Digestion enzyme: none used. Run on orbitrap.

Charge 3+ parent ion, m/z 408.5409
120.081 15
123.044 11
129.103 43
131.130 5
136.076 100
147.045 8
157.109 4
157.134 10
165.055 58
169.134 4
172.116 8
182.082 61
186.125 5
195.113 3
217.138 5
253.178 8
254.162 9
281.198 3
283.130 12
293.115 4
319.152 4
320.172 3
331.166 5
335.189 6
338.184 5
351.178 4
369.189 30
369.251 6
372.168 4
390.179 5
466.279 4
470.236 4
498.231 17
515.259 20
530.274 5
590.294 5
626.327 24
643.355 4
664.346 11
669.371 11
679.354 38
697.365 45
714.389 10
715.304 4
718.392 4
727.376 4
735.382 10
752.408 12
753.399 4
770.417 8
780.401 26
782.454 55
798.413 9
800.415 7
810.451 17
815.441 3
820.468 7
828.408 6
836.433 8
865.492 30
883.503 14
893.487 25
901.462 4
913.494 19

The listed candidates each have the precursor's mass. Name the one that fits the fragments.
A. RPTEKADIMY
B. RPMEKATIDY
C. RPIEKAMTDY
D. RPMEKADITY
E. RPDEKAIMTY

Chosen: E (RPDEKAIMTY).

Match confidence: 99%
Matched peaks:
ion	m/z
immonium Y	136.076
y1	182.082
b2	254.162
y2	283.130
b3-18	351.178
b3	369.189
a4	470.236
b4	498.231
b5	626.327
a6	669.371
b6-18	679.354
b6	697.365
a7	782.454
b7	810.451